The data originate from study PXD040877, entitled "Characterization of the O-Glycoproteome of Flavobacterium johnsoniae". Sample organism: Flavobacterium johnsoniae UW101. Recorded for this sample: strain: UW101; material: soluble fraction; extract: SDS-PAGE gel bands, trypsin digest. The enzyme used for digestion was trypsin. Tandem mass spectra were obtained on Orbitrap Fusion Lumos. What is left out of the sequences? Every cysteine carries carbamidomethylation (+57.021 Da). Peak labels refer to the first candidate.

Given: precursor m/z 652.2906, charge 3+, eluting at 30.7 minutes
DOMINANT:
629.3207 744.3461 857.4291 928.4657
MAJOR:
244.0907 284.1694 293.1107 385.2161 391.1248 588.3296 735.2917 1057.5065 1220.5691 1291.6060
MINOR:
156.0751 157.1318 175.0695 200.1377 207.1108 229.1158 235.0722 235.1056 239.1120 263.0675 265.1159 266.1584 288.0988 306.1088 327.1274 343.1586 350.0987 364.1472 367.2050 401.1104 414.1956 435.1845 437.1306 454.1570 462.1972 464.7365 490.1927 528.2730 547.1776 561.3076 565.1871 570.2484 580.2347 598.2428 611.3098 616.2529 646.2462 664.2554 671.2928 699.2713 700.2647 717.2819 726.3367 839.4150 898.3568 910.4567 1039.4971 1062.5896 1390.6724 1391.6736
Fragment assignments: {"y2": 284.1694, "y3": 385.2161, "y4": 528.2730, "y5": 629.3207, "y6": 744.3461, "y7": 857.4291, "y8": 928.4657, "y8++": 464.7365, "y9": 1057.5065, "y10": 1220.5691, "y11": 1291.6060, "y12": 1390.6724, "b2": 175.0695, "b4": 437.1306, "b5": 565.1871, "b6": 664.2554, "b7": 735.2917, "b8": 898.3568, "y2-H2O": 266.1584, "y3-H2O": 367.2050, "y5-H2O": 611.3098, "y6-H2O": 726.3367, "y7-H2O": 839.4150, "y8-H2O": 910.4567, "y9-H2O": 1039.4971, "b5-H2O": 547.1776, "b6-H2O": 646.2462, "b7-CH4SO": 671.2928, "b7-H2O": 717.2819, "AY-CO internal": 207.1108, "LD internal": 229.1158, "SM[Oxidation] internal": 235.0722, "AY internal": 235.1056, "TH internal": 239.1120, "DQ internal": 244.0907, "M[Oxidation]D internal": 263.0675, "YE-CO internal": 265.1159, "YE internal": 293.1107, "DQV internal": 343.1586, "SM[Oxidation]D internal": 350.0987, "AYE internal": 364.1472, "M[Oxidation]DQ internal": 391.1248, "DQVA internal": 414.1956, "AYEA internal": 435.1845, "M[Oxidation]DQV internal": 490.1927, "y12 M+1": 1391.6736}
First choice: SSM[Oxidation]DQVAYEALDTE[Methyl]THK
P(correct): 90%
Close rivals: n/a
Explained intensity: 84%; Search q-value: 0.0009; Source protein: Lipid/polyisoprenoid-binding YceI-like domain-containing protein (Fjoh_1781, A5FJ05); Protein positions: 86-102; Observed mass: 1953.850 Da